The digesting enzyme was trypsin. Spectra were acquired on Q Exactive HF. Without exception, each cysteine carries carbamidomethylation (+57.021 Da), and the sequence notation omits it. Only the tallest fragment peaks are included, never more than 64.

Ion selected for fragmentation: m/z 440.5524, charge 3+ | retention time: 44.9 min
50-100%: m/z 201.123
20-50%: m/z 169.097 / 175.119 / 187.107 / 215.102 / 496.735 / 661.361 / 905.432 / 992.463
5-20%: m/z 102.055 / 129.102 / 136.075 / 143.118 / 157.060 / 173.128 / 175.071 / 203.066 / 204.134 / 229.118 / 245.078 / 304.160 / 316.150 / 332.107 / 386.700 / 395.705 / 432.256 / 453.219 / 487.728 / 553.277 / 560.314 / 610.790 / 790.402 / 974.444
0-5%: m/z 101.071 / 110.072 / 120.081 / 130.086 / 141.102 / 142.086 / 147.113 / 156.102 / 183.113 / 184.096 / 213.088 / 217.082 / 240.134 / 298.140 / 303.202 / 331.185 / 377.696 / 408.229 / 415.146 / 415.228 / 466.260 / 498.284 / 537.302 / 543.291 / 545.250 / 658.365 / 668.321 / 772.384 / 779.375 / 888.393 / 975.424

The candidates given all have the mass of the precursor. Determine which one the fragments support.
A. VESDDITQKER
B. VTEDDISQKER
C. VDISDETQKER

Candidate C, VDISDETQKER. Series b and y, matched ions: 10 for A, 7 for B and 16 for C.

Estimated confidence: 0.99
Fragment annotation: imm Q (101.071) | imm E (102.055) | internal-IS-CO (173.128) | internal-SD-CO (175.071) | y(1) (175.119) | internal-IS-H2O (183.113) | a(2) (187.107) | internal-IS (201.123) | internal-SD (203.066) | b(2) (215.102) | internal-DE-CO (217.082) | internal-DI (229.118) | internal-DE (245.078) | internal-DIS-H2O (298.140) | y(2) (304.160) | internal-DIS (316.150) | y(5)++ (331.185) | internal-SDE (332.107) | y(6)-H2O++ (386.700) | y(6)++ (395.705) | y(3)-NH3 (415.228) | y(3) (432.256) | y(7)++ (453.219) | y(8)-H2O++ (487.728) | y(8)++ (496.735) | y(4)-NH3 (543.291) | y(9)++ (553.277) | y(4) (560.314) | y(10)++ (610.790) | y(5) (661.361) | y(6) (790.402) | b(8) (888.393) | y(7) (905.432) | y(8)-H2O (974.444) | y(8) (992.463)